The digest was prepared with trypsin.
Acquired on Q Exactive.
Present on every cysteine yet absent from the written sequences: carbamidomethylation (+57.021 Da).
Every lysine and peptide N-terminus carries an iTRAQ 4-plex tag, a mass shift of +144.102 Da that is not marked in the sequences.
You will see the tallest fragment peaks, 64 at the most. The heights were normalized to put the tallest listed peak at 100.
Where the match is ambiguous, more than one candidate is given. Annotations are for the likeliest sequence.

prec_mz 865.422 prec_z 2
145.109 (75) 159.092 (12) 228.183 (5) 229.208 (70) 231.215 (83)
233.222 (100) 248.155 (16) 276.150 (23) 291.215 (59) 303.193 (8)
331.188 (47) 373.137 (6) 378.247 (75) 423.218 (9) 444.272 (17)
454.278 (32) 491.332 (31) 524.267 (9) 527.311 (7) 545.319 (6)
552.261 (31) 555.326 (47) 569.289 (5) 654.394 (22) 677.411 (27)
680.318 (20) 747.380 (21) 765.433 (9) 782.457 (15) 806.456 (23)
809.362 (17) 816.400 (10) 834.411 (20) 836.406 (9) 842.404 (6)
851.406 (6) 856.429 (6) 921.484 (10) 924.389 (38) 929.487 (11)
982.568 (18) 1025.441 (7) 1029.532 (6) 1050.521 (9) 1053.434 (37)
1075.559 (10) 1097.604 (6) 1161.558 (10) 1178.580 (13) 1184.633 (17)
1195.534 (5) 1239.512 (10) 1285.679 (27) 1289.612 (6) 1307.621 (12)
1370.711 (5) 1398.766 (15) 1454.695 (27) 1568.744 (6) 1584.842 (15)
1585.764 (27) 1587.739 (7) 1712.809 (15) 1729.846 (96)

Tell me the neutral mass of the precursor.
Mass (neutral) 1728.829 Da, computed as (m/z − 1.00728) × 2.

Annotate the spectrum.
cleaved tag at 145.109; imm W at 159.092; a1 at 248.155; b1 at 276.150; y1 at 291.215; internal QED at 373.137; y2 at 378.247; b2 at 423.218; y3 at 491.332; a3 at 524.267; b3 at 552.261; y4 at 677.411; b4 at 680.318; y5 at 806.456; b5 at 809.362; y6 at 921.484; b6 at 924.389; a7 at 1025.441; y7 at 1050.521; b7 at 1053.434; y8-17 at 1161.558; y8 at 1178.580; b8 at 1239.512; y9-18 at 1289.612; y9 at 1307.621; y10 at 1454.695

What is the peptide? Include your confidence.
MFEQEDEWISK
Assignment confidence: confident, 99%
Lower-ranked matches: n/a
Further peaks fit a co-eluting peptide: WITSDSIQVTYK (2+, m/z 864.97): b2 at 444.272; y2 at 454.278; b3 at 545.319; y3 at 555.326; y4 at 654.394; b5 at 747.380; y5 at 782.457; b6 at 834.411; y7 at 982.568; b8 at 1075.559; y9 at 1184.633; y10 at 1285.679; y11 at 1398.766